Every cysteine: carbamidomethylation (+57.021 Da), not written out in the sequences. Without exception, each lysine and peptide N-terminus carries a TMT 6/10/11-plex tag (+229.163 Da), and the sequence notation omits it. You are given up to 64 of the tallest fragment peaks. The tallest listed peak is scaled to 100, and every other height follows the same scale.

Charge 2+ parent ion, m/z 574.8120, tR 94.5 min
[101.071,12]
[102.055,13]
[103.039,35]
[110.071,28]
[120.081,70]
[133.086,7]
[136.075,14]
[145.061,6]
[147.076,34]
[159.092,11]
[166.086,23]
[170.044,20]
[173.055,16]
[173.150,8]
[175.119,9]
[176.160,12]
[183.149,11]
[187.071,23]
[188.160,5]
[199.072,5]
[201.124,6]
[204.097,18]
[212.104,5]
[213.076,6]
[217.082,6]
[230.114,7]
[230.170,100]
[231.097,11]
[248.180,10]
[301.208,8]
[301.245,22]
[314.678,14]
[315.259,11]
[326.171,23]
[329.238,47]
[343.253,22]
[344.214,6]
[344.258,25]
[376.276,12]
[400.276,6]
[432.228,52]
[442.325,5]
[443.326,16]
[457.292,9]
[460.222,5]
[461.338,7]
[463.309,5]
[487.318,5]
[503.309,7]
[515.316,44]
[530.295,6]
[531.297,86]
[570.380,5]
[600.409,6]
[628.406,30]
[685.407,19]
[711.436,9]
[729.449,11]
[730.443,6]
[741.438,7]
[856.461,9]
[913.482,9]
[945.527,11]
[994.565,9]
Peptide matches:
* VWLTTDGQ | 0.99
Mods: only the fixed ones
Calculated mass: 1147.6076 Da
Precursor mass error: +1.6 ppm
Share of listed intensity explained: 35%
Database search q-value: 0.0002
Protein match: Fc gamma binding protein (FCGBP, A0A3Q2I7S8)
Position in protein: 2645-2652
Neutral mass: 1147.609 Da
Marked peaks:
101.071  Q immonium
147.076  y1
159.092  W immonium
187.071  y2-NH3
204.097  y2
230.170  tag ion
301.245  a1
329.238  b1
487.318  a2
515.316  b2
600.409  a3
628.406  b3
711.436  b4-H2O
729.449  b4
945.527  b6

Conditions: The biological material was derived from Equus caballus. The sample: material: saliva; mixed conditions: acute abdominal disease and healthy horses with pooled internal standard. The peptides result from digestion with trypsin. The peptides were measured on Q Exactive Plus.